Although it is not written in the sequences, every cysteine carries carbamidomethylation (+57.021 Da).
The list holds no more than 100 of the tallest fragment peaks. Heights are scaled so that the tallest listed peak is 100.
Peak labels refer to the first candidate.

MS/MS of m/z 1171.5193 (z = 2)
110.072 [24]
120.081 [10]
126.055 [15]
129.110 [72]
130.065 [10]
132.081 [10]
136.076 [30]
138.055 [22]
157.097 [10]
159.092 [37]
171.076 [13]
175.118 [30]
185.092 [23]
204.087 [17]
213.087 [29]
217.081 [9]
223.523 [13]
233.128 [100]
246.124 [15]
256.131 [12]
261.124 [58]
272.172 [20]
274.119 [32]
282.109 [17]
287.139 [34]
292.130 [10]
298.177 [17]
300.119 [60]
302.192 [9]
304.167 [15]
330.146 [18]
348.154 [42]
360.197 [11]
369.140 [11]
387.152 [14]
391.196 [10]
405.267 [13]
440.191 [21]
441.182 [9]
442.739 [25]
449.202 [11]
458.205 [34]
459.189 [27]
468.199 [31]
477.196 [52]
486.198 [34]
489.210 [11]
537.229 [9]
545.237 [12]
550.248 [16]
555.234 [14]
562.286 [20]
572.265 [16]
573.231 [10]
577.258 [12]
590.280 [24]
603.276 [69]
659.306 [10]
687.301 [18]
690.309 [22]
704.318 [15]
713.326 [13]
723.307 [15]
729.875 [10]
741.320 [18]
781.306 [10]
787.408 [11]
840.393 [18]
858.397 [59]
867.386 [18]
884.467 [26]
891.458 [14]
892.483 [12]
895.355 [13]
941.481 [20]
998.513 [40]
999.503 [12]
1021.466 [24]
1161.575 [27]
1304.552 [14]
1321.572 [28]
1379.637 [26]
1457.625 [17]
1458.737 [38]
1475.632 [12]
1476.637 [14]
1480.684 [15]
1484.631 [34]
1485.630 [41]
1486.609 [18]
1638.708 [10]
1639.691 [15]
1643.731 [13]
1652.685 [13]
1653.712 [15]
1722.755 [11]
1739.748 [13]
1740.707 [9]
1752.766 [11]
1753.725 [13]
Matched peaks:
304.167  y2 +WV
391.196  y3 +S
603.276  y5 +PD
690.309  y6 +S
858.397  y8 +PA
1021.466  y9 +Y
1475.632  y13
1638.708  y14 +Y
1752.766  y15 +N
261.124  b2 +PY
348.154  b3 +S
477.196  b4 +E
590.280  b5 +L
704.318  b6 +N
867.386  b7 +Y
1321.572  b11
1484.631  b12 +Y
1739.748  b15 +PAS
840.393  y8-H2O
1457.625  y13-H2O
330.146  b3-H2O
459.189  b4-H2O
572.265  b5-H2O
687.301  b6-NH3
1304.552  b11-NH3
233.128  a2
449.202  a4
562.286  a5
256.131  internal PAS
282.109  internal SPD-H2O
300.119  internal SPD
387.152  internal SPDS
486.198  internal PDSW
489.210  internal TSHY
110.072  H immonium
136.076  Y immonium
159.092  W immonium
1476.637  y13 13C
1485.630  b12 13C
Likeliest peptide: PYSELNYETSHYPASPDSWV [99%]
Modified residues: none
Molecular formula: C107H144N24O36
Theoretical neutral mass: 2341.0175 Da
Precursor mass error: +2.8 ppm
Bonds covered: 12 of 19
Stretches of unproven order: P1-Y2, E8-H11, P13-A14, P16-D17, W19-V20

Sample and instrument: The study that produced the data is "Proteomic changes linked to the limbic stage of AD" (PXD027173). Source organism: Homo sapiens. Sample details: material: brain tissue, entorhinal cortex; clinical group: Alzheimer's disease (Braak stage III-IV); extract: NAS-d3 chemical acetylation, unenriched peptides (global proteome and acetylome). Proteolysis: trypsin. MS instrument: Q Exactive HF | fragmentation: HCD.